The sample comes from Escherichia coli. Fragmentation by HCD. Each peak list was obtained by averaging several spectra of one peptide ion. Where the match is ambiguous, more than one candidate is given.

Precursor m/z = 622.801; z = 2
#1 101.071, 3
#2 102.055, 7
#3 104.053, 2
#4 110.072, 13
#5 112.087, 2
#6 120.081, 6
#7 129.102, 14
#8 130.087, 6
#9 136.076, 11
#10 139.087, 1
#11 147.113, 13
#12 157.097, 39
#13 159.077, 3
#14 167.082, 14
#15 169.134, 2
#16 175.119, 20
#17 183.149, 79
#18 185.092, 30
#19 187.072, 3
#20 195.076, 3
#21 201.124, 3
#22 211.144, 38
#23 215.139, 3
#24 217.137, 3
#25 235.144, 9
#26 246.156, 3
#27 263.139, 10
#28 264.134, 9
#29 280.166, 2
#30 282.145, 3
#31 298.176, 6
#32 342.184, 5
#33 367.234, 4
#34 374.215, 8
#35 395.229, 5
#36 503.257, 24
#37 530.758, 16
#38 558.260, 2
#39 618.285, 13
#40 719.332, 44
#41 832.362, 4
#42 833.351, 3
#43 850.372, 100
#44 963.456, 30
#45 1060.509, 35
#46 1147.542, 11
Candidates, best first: {"PSPIMTDEQAR": "99%"}
PTMs: none; Chemical formula: C51H85N15O19S; Share of listed intensity explained: 84%; Cleavages seen: 10 of 10
Annotated peaks: 175.119 y1; 246.156 y2; 374.215 y3; 503.257 y4; 618.285 y5; 719.332 y6; 850.372 y7; 963.456 y8; 1060.509 y9; 530.758 y9++; 1147.542 y10; 185.092 b2; 282.145 b3; 395.229 b4; 832.362 y7-H2O; 833.351 y7-NH3; 167.082 b2-H2O; 264.134 b3-H2O; 157.097 a2; 367.234 a4; 183.149 internal-PI-CO; 211.144 internal-PI; 280.166 internal-SPI-H2O; 298.176 internal-SPI; 342.184 internal-PIM; 558.260 internal-PIMTD; 101.071 imm. Q; 102.055 imm. E; 104.053 imm. M; 112.087 imm. R-NH3